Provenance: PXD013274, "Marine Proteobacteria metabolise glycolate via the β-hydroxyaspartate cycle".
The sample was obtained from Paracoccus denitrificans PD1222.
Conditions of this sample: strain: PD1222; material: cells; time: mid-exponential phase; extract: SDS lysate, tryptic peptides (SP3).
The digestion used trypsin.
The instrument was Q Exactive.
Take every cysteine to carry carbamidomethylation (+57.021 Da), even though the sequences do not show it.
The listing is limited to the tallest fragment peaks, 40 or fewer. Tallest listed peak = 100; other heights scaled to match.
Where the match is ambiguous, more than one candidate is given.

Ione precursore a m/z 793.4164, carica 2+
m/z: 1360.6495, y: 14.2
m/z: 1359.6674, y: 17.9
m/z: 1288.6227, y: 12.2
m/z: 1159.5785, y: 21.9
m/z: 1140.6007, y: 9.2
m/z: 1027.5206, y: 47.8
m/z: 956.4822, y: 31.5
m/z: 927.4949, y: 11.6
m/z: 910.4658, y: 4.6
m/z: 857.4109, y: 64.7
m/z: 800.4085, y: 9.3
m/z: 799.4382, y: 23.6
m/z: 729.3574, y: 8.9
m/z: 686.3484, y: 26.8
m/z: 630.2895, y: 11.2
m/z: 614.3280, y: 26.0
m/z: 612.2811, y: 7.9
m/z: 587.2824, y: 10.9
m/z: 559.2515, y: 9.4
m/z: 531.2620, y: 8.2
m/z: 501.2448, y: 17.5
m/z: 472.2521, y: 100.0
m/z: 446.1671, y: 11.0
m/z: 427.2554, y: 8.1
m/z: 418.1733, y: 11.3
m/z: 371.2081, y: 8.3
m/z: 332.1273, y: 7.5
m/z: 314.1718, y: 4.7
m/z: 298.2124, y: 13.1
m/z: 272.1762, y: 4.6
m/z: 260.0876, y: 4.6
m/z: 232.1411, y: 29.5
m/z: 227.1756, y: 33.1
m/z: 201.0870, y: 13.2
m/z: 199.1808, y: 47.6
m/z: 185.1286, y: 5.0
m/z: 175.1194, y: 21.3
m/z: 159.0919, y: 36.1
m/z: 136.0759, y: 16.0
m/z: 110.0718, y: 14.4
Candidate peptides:
1. LIAEMTQIVDPAER (very strong, 99%)
Mods: none | Chemical formula: C68H116N18O23S | Calculated mass: 1584.8181 Da | Error: +0.1 ppm | Intensity explained: 49% | Cleavages seen: 9 of 13 | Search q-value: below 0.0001 | Organism: Paracoccus denitrificans | Measured neutral mass: 1584.818 Da | Order not fixed by the main ion series: M5-T6, P11-E13
Peak assignments:
m/z: 1360.6495, y: 14.2, label: unassigned
m/z: 1359.6674, y: 17.9, label: y12
m/z: 1288.6227, y: 12.2, label: y11
m/z: 1159.5785, y: 21.9, label: y10
m/z: 1140.6007, y: 9.2, label: unassigned
m/z: 1027.5206, y: 47.8, label: unassigned
m/z: 956.4822, y: 31.5, label: unassigned
m/z: 927.4949, y: 11.6, label: y8
m/z: 910.4658, y: 4.6, label: y8-17
m/z: 857.4109, y: 64.7, label: unassigned
m/z: 800.4085, y: 9.3, label: unassigned
m/z: 799.4382, y: 23.6, label: y7
m/z: 729.3574, y: 8.9, label: unassigned
m/z: 686.3484, y: 26.8, label: y6
m/z: 630.2895, y: 11.2, label: unassigned
m/z: 614.3280, y: 26.0, label: unassigned
m/z: 612.2811, y: 7.9, label: unassigned
m/z: 587.2824, y: 10.9, label: y5
m/z: 559.2515, y: 9.4, label: unassigned
m/z: 531.2620, y: 8.2, label: unassigned
m/z: 501.2448, y: 17.5, label: unassigned
m/z: 472.2521, y: 100.0, label: y4
m/z: 446.1671, y: 11.0, label: unassigned
m/z: 427.2554, y: 8.1, label: b4
m/z: 418.1733, y: 11.3, label: unassigned
m/z: 371.2081, y: 8.3, label: unassigned
m/z: 332.1273, y: 7.5, label: int AEM
m/z: 314.1718, y: 4.7, label: int IAE
m/z: 298.2124, y: 13.1, label: b3
m/z: 272.1762, y: 4.6, label: unassigned
m/z: 260.0876, y: 4.6, label: unassigned
m/z: 232.1411, y: 29.5, label: unassigned
m/z: 227.1756, y: 33.1, label: b2
m/z: 201.0870, y: 13.2, label: int AE
m/z: 199.1808, y: 47.6, label: a2
m/z: 185.1286, y: 5.0, label: int IA
m/z: 175.1194, y: 21.3, label: y1
m/z: 159.0919, y: 36.1, label: unassigned
m/z: 136.0759, y: 16.0, label: unassigned
m/z: 110.0718, y: 14.4, label: unassigned
Probably co-isolated: SGDWLAVGADIGPDGR, charge 2, m/z 793.38; its peaks: y2 232.1411, b3 260.0876, b4 446.1671, y5 501.2448, b5 559.2515, y6 614.3280, b6 630.2895, b7 729.3574, b9 857.4109, y10 956.4822, y11 1027.5206, y12 1140.6007